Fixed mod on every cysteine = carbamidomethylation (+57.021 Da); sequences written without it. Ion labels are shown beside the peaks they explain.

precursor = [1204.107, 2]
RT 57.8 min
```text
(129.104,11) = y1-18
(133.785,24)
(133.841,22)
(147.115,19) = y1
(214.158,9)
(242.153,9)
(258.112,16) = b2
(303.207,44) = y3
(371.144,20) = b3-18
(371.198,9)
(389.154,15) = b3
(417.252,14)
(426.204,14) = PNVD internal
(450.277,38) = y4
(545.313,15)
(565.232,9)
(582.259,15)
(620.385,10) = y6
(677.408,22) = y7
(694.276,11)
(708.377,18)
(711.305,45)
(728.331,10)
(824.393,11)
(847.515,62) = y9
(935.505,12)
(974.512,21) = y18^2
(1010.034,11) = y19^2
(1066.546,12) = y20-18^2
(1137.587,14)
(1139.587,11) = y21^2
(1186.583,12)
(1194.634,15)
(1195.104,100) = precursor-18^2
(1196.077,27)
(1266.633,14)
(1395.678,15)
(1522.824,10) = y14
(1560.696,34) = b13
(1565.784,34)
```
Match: EQMAPNVDRFEQDGLGGLFGVK (99%)
Modified residues: none
Theoretical neutral mass: 2406.1638 Da
Backbone bonds with an ion: 11 of 21
Source protein: Peptidase M28 (CNY62_08980, A0A1D2K8P4)
Residues: 31-52
Species: Brochothrix thermosphacta
Stretches of unproven order: P5-D8, R9-D13, G14-L15, G17-L18, G20-V21
Probably co-isolated: QLENNEIGLEEAMNLYQNGVK, charge 2, m/z 1203.58; its peaks: 242.153 b2 | 371.198 b3 | 417.252 y4 | 545.313 y5 | 708.377 y6 | 728.331 b6 | 935.505 y8 | 1137.587 y10 | 1266.633 y11 | 1395.678 y12 | 1565.784 y14

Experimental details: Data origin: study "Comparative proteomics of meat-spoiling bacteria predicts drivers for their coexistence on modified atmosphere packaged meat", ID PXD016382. Conditions of this sample: material: bacterial cells; medium: meat simulation medium; time: exponential growth phase. Enzyme: trypsin. Instrument: Q Exactive HF-X; fragmentation: HCD.